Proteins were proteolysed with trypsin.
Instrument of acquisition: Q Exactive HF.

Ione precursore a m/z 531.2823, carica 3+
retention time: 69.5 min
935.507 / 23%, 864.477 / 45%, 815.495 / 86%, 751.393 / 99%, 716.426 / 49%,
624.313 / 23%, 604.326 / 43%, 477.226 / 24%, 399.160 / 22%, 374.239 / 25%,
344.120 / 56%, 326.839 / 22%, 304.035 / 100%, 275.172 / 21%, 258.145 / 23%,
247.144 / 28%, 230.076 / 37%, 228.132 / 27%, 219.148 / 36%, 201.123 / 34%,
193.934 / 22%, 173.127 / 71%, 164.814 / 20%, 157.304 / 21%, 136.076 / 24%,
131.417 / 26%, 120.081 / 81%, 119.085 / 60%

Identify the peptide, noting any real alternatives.
SINDNIAIFTEVQK
Conf.: secure, 99%

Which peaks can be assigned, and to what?
275.172 y2 | 374.239 y3 | 604.326 y5 | 751.393 y6 | 864.477 y7 | 935.507 y8 | 201.123 b2 | 258.145 y2-NH3 | 173.127 a2 | 228.132 internal IN | 230.076 internal ND | 344.120 internal NDN | 120.081 immonium F

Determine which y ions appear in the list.
y2, y3, y5, y6, y7 and y8.

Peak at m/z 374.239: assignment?
It is y3 at m/z 374.239: the last 3 residues (VQK), charge 1+.

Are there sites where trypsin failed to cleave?
No missed sites.